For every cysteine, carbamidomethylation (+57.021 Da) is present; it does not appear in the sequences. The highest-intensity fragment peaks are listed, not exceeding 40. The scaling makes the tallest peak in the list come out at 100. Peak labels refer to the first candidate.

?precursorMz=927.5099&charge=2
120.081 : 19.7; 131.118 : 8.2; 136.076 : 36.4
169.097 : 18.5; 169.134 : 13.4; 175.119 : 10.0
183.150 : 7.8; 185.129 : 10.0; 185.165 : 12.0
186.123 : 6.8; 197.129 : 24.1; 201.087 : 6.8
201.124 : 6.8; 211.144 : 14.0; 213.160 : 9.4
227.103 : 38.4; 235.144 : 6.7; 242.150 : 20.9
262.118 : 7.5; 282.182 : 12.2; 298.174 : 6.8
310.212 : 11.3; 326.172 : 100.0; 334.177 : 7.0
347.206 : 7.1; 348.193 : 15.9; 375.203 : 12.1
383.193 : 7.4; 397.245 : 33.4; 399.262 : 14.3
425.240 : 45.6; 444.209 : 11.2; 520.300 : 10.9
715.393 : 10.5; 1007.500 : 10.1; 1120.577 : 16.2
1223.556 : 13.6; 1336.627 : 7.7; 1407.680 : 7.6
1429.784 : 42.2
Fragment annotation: y10 1120.577, y13 1429.784, y13^2 715.393, b2 197.129, b3 326.172, b4 425.240, a2 169.134, a3 298.174, a4 397.245, internal-VPL 310.212
Best hit: VPEVPLVLSDTVESIEK
Confidence: very likely
Alternatives: nothing close
PTMs: none
Molecular formula: C83H140N18O29
Theoretical neutral mass: 1853.0034 Da
Backbone bonds with an ion: 4 of 16
From protein: Large ribosomal subunit protein uL4 C-terminal domain-containing protein (AXG93_2779s1090, A0A176W4M1)
Location: 148-164

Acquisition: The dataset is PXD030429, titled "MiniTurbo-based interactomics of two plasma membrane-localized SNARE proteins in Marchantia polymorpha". Sample species: Marchantia polymorpha. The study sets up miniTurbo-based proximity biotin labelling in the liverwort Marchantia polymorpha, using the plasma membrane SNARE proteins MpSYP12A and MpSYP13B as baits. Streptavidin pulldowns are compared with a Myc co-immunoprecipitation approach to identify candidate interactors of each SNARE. The enzyme used for digestion was trypsin. Instrument: Q Exactive, HCD.